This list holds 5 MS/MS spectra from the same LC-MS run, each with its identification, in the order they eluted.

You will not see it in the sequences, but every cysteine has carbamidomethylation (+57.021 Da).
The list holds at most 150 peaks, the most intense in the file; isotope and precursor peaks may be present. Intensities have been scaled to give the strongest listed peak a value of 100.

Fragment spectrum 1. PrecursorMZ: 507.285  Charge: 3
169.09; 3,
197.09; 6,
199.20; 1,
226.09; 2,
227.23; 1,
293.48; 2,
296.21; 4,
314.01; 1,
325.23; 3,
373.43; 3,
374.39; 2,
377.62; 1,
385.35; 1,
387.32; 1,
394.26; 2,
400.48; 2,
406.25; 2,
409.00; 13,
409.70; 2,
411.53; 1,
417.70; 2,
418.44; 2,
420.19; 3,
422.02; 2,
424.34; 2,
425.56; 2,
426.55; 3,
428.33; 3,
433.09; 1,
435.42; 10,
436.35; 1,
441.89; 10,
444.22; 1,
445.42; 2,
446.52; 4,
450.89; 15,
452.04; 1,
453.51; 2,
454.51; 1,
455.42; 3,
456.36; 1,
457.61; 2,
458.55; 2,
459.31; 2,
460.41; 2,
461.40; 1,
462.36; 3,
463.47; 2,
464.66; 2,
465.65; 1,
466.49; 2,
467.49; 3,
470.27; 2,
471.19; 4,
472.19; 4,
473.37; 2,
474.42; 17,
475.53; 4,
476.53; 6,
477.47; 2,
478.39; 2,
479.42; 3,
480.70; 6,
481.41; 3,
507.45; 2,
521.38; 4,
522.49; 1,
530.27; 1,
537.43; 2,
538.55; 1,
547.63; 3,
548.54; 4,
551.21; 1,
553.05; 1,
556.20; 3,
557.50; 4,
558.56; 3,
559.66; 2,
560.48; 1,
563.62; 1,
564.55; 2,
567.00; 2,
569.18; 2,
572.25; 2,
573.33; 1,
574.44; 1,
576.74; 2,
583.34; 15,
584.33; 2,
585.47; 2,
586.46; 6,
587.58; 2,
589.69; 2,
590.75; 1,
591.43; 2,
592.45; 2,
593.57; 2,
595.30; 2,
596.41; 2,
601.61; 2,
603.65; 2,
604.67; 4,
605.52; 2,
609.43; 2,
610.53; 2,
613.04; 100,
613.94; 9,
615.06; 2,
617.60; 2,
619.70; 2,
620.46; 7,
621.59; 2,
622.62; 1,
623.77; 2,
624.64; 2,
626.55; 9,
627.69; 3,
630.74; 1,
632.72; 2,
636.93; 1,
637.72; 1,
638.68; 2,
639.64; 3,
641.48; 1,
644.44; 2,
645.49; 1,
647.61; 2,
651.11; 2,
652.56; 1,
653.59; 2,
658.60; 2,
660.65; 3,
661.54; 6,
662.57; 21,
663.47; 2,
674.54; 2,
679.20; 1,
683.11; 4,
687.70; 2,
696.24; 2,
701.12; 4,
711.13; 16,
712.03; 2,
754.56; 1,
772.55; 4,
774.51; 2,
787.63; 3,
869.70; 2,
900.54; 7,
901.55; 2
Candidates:
1. VPVPQVPGCSVRPK, probability 0.99
Assigned peaks:
y(11)^2 613.04
y(12)^2 662.57
y(13)^3 474.42
y(13)^2 711.13
y(8)^2 450.89
y(11)^3 409.00
y(8)-18^2 or y(12)^3 441.89
b(6) 620.46
y(8) 900.54
y(5) 586.46
b(3) 296.21
b(5) 521.38
y(4)-18 481.41
b(6) iso1 621.59
y(5) iso1 587.58
y(8) iso1 901.55
b(5) iso1 522.49

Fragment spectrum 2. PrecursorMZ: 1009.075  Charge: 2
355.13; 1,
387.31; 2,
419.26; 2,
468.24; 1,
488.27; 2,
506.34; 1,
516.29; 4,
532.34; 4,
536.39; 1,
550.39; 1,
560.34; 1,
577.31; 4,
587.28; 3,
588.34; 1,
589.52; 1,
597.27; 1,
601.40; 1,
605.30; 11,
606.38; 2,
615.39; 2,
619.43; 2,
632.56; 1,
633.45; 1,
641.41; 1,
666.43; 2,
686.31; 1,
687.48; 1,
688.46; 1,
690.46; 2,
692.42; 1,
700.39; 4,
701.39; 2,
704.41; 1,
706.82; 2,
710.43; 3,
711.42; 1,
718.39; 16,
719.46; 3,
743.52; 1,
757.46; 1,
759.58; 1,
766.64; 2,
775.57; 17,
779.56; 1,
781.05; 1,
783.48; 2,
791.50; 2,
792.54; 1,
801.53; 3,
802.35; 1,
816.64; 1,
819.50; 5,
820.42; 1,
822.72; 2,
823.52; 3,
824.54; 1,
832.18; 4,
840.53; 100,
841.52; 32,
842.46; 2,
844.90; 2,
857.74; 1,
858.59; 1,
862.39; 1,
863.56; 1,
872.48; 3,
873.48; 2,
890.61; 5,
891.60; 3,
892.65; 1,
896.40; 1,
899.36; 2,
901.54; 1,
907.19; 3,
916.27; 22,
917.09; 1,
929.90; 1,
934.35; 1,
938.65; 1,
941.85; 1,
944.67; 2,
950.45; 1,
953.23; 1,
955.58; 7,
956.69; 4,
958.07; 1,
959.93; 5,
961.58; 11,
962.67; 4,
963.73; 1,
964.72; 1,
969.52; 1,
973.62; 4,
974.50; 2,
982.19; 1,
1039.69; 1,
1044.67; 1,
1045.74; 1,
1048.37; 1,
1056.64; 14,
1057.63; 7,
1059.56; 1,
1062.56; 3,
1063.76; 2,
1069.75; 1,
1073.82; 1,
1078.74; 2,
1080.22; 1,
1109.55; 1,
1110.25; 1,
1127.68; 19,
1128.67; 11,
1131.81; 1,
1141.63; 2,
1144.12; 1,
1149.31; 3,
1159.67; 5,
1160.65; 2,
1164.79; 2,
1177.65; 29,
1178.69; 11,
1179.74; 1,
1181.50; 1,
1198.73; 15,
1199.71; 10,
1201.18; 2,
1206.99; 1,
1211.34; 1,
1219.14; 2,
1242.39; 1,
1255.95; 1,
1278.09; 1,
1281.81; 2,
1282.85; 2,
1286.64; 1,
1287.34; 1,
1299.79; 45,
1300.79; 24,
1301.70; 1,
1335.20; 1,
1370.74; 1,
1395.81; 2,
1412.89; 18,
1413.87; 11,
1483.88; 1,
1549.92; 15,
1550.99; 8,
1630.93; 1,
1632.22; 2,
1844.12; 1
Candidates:
1. VSPAIHITAATDPKVEIVR, probability 0.99
Assigned peaks:
y(7) 840.53
y(12) 1299.79
y(7) iso1 841.52
b(12) 1177.65
y(12) iso1 1300.79
y(17)^2 916.27
y(10) 1127.68
y(13) 1412.89
y(14)^2 775.57
b(7) 718.39
y(14) 1549.92
y(11) 1198.73
y(9) 1056.64
b(6) 605.30
y(13) iso1 1413.87
y(10) iso1 1128.67
b(10) 961.58
b(12) iso1 1178.69
y(11) iso1 1199.71
y(14) iso1 1550.99
y(8) 955.58
y(9) iso1 1057.63
b(9) 890.61
b(8) 819.50
b(12)-18 1159.67
y(4) 516.29
y(15)^2 832.18
y(8) iso1 956.69
b(7)-18 700.39
a(6) 577.31
b(10) iso1 962.67
b(7) iso1 719.46
y(7)-17 823.52
y(17)-18^2 907.19
b(8)-18 801.53
b(11) 1062.56
b(9)-18 872.48
b(6)-18 587.28
b(9) iso1 891.60
a(7) 690.46
b(11) iso1 1063.76
y(3) 387.31
b(6) iso1 606.38
b(12)-18 iso1 1160.65
b(6)-18 iso1 588.34
b(8) iso1 820.42
b(8)-18 iso1 802.35
y(7)-17 iso1 824.54

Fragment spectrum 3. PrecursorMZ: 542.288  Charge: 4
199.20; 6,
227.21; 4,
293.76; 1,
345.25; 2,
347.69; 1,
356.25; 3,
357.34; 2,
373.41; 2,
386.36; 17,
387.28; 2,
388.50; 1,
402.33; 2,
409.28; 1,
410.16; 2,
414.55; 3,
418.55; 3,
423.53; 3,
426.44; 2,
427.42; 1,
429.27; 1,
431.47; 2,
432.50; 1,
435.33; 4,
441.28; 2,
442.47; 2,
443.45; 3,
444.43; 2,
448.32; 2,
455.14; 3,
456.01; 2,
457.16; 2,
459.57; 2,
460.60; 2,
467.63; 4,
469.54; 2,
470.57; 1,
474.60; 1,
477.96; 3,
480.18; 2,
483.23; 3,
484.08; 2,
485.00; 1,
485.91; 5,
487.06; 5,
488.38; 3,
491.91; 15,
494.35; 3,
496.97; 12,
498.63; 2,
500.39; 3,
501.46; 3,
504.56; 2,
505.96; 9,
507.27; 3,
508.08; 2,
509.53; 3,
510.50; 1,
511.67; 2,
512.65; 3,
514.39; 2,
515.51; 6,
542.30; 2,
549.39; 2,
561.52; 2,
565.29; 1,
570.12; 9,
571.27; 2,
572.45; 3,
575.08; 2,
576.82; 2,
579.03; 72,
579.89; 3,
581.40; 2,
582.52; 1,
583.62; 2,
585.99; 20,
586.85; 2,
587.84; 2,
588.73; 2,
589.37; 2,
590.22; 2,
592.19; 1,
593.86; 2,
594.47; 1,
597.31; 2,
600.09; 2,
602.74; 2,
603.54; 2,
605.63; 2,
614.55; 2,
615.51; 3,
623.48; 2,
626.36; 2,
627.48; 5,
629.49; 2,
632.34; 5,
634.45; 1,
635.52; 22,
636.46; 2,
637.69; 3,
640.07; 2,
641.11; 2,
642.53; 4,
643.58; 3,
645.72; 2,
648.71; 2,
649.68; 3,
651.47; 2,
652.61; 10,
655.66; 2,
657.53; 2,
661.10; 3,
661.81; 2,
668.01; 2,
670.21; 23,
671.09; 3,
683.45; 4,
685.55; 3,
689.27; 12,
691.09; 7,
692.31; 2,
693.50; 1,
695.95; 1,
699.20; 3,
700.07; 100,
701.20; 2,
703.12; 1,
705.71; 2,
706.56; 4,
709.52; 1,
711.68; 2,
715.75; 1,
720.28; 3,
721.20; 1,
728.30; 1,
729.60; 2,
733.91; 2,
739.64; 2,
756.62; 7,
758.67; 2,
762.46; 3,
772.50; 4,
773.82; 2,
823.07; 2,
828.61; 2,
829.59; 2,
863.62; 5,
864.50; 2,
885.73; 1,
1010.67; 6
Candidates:
1. TGNDRVGYFPSSLGEAIVKR, probability 0.99
Assigned peaks:
y(11)^2 579.03
y(18)^3 670.21
y(11)^3 386.36
y(19)^3 or b(13)-18^2 689.27
b(9)-18^2 496.97
y(12)^2 652.61
b(9)^2 505.96
y(11)-18^2 570.12
b(9) 1010.67
y(4) 515.51
b(8) 863.62
y(7) 772.50
b(8) iso1 864.50

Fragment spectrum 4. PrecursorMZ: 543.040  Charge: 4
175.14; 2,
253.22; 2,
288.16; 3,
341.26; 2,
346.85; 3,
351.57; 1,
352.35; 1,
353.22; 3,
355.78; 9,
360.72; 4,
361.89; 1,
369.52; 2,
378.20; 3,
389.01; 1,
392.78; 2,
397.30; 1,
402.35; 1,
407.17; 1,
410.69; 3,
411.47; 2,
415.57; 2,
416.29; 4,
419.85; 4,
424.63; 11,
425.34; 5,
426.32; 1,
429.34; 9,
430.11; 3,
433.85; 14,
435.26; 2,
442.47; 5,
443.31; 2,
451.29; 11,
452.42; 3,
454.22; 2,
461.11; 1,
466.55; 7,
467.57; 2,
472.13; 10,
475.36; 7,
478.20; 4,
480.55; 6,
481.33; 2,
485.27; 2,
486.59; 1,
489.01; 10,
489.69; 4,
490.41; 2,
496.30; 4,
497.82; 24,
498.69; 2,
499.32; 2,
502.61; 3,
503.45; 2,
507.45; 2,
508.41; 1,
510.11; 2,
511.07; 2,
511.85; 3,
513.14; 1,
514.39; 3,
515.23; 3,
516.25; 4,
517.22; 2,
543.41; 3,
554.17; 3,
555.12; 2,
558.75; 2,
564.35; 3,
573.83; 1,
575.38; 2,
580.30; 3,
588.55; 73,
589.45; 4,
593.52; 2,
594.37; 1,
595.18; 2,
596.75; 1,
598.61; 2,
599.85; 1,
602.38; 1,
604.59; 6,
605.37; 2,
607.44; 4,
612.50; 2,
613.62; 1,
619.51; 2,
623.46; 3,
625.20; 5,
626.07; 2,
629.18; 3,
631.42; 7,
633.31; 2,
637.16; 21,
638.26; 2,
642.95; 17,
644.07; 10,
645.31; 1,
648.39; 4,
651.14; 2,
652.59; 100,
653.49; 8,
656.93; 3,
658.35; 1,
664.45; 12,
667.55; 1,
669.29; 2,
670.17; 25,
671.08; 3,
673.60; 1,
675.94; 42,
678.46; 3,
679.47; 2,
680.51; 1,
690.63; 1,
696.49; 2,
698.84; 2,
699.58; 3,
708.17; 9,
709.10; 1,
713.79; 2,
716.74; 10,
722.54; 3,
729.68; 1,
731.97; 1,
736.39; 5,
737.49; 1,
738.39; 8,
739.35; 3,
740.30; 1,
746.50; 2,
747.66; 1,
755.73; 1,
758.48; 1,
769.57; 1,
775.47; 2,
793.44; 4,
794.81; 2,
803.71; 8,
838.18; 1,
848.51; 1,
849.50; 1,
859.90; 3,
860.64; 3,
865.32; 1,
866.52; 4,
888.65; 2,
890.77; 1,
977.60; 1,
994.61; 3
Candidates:
1. GSVDHELQQIIRDNLYLR, probability 0.99
Assigned peaks:
y(10)^2 652.59
y(9)^2 588.55
y(16)^3 675.94
b(9)^2 497.82
y(15)^3 642.95
b(8)^2 433.85
y(3) 451.29
y(11)-18^3 472.13
b(9)-18^2 489.01
y(11)^2 716.74
b(7) 738.39
b(6) 625.20
y(6) 793.44
b(8) 866.52
b(5) 496.30
b(7) iso1 739.35
y(5) 678.46
y(2) 288.16
y(4) 564.35
y(3) iso1 452.42
b(6) iso1 626.07

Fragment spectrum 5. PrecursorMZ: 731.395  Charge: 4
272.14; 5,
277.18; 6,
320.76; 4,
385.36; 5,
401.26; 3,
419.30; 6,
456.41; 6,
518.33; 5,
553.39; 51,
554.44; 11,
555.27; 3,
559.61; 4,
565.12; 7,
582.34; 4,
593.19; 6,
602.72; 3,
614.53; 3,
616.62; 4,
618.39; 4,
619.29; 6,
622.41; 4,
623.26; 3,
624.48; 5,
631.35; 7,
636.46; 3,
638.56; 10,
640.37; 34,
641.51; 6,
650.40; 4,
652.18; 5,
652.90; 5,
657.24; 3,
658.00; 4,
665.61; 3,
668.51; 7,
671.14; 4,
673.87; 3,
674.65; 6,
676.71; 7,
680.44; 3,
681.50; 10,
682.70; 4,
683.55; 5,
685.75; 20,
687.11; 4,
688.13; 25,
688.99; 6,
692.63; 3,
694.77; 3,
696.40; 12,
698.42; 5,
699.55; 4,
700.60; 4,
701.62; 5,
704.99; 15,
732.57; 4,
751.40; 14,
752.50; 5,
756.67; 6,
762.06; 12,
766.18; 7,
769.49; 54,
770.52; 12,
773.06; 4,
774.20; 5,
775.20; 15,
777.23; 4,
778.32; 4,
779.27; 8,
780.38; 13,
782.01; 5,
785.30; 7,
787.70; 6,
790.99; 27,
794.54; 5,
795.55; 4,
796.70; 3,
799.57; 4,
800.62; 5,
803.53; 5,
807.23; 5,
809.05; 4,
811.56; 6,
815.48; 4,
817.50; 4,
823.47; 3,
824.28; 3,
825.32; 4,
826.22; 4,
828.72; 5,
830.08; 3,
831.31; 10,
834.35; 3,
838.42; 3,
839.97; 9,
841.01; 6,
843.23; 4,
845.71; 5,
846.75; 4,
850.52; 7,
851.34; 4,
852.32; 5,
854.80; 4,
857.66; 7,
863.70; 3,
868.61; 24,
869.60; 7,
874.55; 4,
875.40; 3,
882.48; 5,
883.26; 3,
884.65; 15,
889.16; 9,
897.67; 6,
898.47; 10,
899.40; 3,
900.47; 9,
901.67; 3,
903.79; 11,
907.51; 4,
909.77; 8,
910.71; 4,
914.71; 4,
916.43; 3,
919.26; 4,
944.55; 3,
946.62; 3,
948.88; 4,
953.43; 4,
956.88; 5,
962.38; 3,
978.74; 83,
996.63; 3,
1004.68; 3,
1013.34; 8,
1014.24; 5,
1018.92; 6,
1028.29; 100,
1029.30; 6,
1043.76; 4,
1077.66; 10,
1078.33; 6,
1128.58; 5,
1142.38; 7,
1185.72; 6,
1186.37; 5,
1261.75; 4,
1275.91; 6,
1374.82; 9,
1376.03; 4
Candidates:
1. DVGEEKELLDFVPKLDQVVESPAIPR, probability 0.99
Assigned peaks:
b(18)^2 1028.29
b(17)^2 978.74
y(7) 769.49
y(5) 553.39
y(6) 640.37
b(21)^3 790.99
b(12)^2 688.13
y(8) 868.61
b(18)^3 685.75
y(23)^3 or b(24)^3 884.65
y(14)^2 775.20
y(7)-18 751.40
y(7) iso1 770.52
b(20)^3 762.06
y(24)^3 903.79
y(5) iso1 554.44
b(11)^2 638.56
y(16)^2 898.47
b(19)^2 or y(10)-18 1077.66
b(8) 900.47
b(12) or b(25)^2 1374.82
y(16)-18^2 889.16
y(8)-18 850.52
y(8) iso1 869.60
y(4) 456.41
y(6) iso1 641.51
b(8)-18 882.48
y(7)-18 iso1 752.50
b(10) 1128.58
y(8)-18 iso1 851.34
y(6)-18 622.41
b(8) iso1 901.67
b(4) 401.26

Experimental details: Species in the dataset: Mus musculus and Rattus norvegicus. Multi-epitope affinity purifications with many antibodies against synaptic proteins, using solubilized mouse brain membranes, were analysed by label-free MS to map trans-synaptic protein networks; IgG and target-knockout APs serve as negative controls. Knockdown of the tetraspanin T178B in cultured neurons tested its role in the Neurexin-T178-PTPR core module. Sample details: material: brain membrane fraction; treatment: affinity purification with anti-RTN4R; method: Orbitrap Elite, CID top10. Proteins were cut into peptides with trypsin. The fragment scans are low resolution (about ±0.5 m/z).